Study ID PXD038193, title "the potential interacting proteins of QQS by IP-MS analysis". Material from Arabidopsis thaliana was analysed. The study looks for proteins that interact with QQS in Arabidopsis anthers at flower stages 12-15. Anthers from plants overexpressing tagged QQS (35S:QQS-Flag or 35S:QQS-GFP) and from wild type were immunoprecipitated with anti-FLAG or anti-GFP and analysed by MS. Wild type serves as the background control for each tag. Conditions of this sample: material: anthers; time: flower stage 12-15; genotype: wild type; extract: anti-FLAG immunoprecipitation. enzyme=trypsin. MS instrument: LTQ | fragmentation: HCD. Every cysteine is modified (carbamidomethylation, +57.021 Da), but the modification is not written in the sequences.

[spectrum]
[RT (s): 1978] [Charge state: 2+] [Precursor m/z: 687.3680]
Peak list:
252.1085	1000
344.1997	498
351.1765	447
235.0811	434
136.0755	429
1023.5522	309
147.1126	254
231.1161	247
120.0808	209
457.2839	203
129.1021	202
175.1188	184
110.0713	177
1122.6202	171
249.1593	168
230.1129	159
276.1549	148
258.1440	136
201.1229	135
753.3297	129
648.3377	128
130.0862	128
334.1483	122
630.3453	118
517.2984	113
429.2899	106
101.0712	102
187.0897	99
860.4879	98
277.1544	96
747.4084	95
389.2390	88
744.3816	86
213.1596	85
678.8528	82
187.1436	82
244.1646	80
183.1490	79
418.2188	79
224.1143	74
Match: NHVYLVMGAIEK - 0.99
PTMs: none; Precursor error: +3.0 ppm; Share of listed intensity explained: 77%; Neutral mass: 1372.721 Da
Fragment annotation: {"H immonium": 110.0713, "y1-H2O": 129.1021, "y1-NH3": 130.0862, "Y immonium": 136.0755, "y1": 147.1126, "internal LV": 213.1596, "a2": 224.1143, "internal VM": 231.1161, "b2-NH3": 235.0811, "internal YL-CO": 249.1593, "b2": 252.1085, "y2-H2O": 258.1440, "y2": 276.1549, "internal YL": 277.1544, "b3-NH3": 334.1483, "internal LVM": 344.1997, "b3": 351.1765, "y3": 389.2390, "y5": 517.2984, "y11++": 630.3453, "y6": 648.3377, "precursor-NH3++": 678.8528, "y7": 747.4084, "y8": 860.4879, "y9": 1023.5522, "y10": 1122.6202}